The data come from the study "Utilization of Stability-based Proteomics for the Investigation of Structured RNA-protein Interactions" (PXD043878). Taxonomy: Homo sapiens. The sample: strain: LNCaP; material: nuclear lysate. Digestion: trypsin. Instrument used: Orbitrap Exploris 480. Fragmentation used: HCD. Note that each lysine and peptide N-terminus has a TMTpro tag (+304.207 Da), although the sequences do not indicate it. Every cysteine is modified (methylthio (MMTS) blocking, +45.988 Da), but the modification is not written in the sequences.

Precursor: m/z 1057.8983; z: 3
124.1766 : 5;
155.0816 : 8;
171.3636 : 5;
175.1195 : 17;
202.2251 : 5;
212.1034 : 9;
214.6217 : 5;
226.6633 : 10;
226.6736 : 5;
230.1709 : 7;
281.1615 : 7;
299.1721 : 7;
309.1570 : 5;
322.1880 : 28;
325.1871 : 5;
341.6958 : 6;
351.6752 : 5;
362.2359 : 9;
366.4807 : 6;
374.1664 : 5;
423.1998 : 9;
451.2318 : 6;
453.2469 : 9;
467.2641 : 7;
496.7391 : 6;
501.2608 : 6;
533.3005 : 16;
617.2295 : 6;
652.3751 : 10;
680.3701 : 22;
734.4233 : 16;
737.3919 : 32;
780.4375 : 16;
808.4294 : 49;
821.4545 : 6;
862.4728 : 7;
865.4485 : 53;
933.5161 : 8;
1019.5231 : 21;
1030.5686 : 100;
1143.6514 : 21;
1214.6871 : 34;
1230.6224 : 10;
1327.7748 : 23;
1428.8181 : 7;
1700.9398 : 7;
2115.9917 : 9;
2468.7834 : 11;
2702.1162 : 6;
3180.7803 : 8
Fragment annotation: 175.1195 -> y_1, 322.1880 -> y_2, 451.2318 -> y_3, 734.4233 -> y_6, 862.4728 -> y_7, 933.5161 -> y_8, 467.2641 -> y_8²⁺, 1030.5686 -> y_9, 1143.6514 -> y_10, 1214.6871 -> y_11, 1327.7748 -> y_12, 1428.8181 -> y_13, 1700.9398 -> y_16, 362.2359 -> b_1, 533.3005 -> b_4, 680.3701 -> b_5, 737.3919 -> b_6, 808.4294 -> b_7, 865.4485 -> b_8, 1019.5231 -> b_10, 1230.6224 -> b_13, 652.3751 -> a_5, 780.4375 -> a_7, 155.0816 -> GP internal, 212.1034 -> GPG internal, 299.1721 -> GLQ internal, 309.1570 -> GPGP internal, 325.1871 -> PGGL internal, 374.1664 -> SGQT internal, 453.2469 -> PGGLQ internal
Match: GGGGFGAGPGPGGLQSGQTIALPAQGLIEFR
Match probability: 0.99
Next best: none found
Mods: only the fixed ones
Formula: C135[13C]7H224N38[15N]2O42
Monoisotopic mass: 3170.6797 Da
Explained intensity: 81%
Backbone bonds with an ion: 20 of 30
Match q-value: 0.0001
Protein match: Transcriptional regulator protein Pur-beta (PURB, Q96QR8)
Protein positions: 153-183
Observed mass: 3170.673 Da
Order not shown by the fragments: P9-G10, P11-G13, L14-Q15, S16-Q18, G26-I28